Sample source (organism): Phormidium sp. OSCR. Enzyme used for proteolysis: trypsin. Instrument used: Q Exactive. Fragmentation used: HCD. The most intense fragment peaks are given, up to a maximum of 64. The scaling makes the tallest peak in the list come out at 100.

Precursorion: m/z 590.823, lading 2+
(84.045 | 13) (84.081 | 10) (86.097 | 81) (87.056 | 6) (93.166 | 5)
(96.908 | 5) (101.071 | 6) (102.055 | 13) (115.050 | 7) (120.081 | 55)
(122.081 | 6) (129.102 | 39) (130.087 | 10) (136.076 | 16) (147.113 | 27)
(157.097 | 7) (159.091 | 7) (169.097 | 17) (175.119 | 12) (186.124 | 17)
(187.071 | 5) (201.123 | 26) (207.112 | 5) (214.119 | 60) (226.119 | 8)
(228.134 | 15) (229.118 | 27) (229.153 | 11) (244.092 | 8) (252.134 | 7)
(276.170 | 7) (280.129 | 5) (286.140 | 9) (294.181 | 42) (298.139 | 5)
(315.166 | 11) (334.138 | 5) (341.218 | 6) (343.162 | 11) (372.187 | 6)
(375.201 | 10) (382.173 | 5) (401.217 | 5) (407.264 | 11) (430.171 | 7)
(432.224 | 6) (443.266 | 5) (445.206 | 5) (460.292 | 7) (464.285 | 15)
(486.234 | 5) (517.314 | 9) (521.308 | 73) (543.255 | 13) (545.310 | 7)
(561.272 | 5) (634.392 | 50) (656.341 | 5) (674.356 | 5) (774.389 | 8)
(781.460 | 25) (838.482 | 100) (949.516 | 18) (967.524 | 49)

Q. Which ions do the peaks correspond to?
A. 838.482 -> y8; 86.097 -> imm L/I; 521.308 -> y5; 214.119 -> b3; 120.081 -> imm F; 634.392 -> y6; 967.524 -> y9; 294.181 -> y2; 129.102 -> y1-H2O; 147.113 -> y1; 229.118 -> internal-VE; 201.123 -> internal-VE-CO; 781.460 -> y7; 949.516 -> y9-H2O; 186.124 -> a3; 464.285 -> y4; 228.134 -> internal-LGG; 84.045 -> imm E-H2O; 102.055 -> imm E; 343.162 -> b4; 315.166 -> a4; 407.264 -> y3; 130.087 -> y1-NH3; 84.081 -> imm K-NH3; 375.201 -> internal-GFLG; 286.140 -> internal-GVE; 157.097 -> internal-GV; 276.170 -> y2-H2O; 115.050 -> b2; 341.218 -> internal-LGGL; 87.056 -> a2; 382.173 -> b5-H2O; 187.071 -> internal-EG; 334.138 -> internal-EGF

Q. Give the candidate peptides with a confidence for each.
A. GGVEGFLGGLFK (almost certain)

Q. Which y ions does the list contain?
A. y1, y2, y3, y4, y5, y6, y7, y8 and y9.

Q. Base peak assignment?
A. The ion observed at m/z 838.482 is y8. It represents the last 8 residues (GFLGGLFK), charge 1+.

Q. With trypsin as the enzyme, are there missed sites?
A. It has none.

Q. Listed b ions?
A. b2, b3 and b4.